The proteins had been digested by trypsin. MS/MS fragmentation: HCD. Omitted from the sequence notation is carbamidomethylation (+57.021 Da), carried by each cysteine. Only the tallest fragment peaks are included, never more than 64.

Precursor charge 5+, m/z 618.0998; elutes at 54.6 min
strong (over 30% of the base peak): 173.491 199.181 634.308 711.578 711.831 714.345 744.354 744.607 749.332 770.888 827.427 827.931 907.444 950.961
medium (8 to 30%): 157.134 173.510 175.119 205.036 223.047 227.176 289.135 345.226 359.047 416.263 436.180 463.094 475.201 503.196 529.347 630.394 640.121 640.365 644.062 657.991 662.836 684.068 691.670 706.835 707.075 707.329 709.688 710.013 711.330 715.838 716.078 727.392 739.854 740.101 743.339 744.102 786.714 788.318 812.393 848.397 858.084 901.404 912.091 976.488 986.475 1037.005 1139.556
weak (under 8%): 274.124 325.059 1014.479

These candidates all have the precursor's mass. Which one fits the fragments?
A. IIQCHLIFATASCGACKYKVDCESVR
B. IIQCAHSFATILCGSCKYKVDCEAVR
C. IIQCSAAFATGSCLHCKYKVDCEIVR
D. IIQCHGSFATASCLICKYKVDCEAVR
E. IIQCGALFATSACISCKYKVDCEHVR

Option D, IIQCHGSFATASCLICKYKVDCEAVR.

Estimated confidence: firm
Identified fragments:
ion	m/z
y1	175.12
y3	345.23
y5	634.31
y6	749.33
y7	848.40
y8	976.49
y9	1139.56
y11 2+	714.35
y12 2+	770.89
y13 2+	827.43
y14 2+	907.44
y15 2+	950.96
y16 2+	986.48
y16 3+	657.99
y17 2+	1037.01
y17 3+	691.67
y21 3+	812.39
y22 3+	858.08
b2	227.18
b9	1014.48
b16-H2O 2+	901.40
a2	199.18
internal-CL	274.12
internal-CK	289.14
y13 2+ isotope	827.93